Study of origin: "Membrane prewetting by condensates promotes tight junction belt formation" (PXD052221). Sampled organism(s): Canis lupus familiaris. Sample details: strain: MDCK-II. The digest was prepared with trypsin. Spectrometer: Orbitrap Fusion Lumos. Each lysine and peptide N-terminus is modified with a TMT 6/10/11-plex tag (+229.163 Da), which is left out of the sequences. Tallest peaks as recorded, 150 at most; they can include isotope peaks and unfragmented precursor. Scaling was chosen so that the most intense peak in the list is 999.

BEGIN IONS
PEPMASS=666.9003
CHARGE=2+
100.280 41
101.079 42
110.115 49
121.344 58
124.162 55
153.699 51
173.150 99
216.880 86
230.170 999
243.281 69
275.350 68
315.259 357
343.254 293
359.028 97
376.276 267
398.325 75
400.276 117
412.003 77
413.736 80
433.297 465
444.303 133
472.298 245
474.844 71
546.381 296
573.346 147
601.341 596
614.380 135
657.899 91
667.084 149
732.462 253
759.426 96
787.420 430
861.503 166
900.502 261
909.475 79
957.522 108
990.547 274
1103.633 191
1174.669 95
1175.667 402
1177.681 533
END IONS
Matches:
1) LEEWLGK | confident, 99%
Modified residues: only the fixed ones
Mass error: +0.4 ppm
Backbone bonds with an ion: 6 of 6
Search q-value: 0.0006
Organism: Canis lupus
Precursor neutral mass: 1331.786 Da
Residues the ladder does not order: none
Annotated peaks: 230.170 [tag ion], 601.341 [b(3)], 433.297 [y(2)], 787.420 [b(4)], 315.259 [a(1)], 546.381 [y(3)], 343.254 [b(1)], 990.547 [y(6)], 376.276 [y(1)], 900.502 [b(5)], 732.462 [y(4)], 472.298 [b(2)], 861.503 [y(5)], 573.346 [a(3)], 444.303 [a(2)], 957.522 [b(6)], 759.426 [a(4)], 657.899 [precursor-H2O 2+]